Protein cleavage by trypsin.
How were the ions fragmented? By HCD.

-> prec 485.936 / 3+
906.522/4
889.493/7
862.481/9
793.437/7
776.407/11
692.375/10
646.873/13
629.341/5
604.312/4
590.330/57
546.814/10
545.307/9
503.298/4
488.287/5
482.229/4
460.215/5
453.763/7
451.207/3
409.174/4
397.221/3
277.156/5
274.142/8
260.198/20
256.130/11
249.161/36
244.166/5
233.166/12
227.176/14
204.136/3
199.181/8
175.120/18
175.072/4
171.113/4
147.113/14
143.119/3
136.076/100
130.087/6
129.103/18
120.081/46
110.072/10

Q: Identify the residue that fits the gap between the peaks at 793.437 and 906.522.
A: The peaks are 113.085 apart, matching leucine or isoleucine (L/I) with residue mass 113.084.

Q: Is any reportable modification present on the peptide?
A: Modifications to report: none.

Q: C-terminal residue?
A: Residue: arginine (R).

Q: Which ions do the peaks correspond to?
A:
* 136.08 = imm(Y)
* 590.33 = y10^2+
* 120.08 = imm(F)
* 249.16 = a2
* 175.12 = y1
* 646.87 = y11^2+
* 256.13 = int. SSV-H2O
* 776.41 = y6-NH3
* 546.81 = y9^2+
* 274.14 = int. SSV
* 889.49 = y7-NH3
* 453.76 = y7^2+
* 793.44 = y6
* 277.16 = b2
* 629.34 = y5-NH3
* 503.30 = y8^2+
* 906.52 = y7
* 175.07 = int. SS
* 397.22 = y6^2+

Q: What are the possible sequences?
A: YLSSVLFESVRR
Confidence: 99%

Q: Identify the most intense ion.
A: The peak at m/z 136.076 is imm(Y): the immonium ion of tyrosine.

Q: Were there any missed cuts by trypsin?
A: Yes, 1; the enzyme did not cut after R11.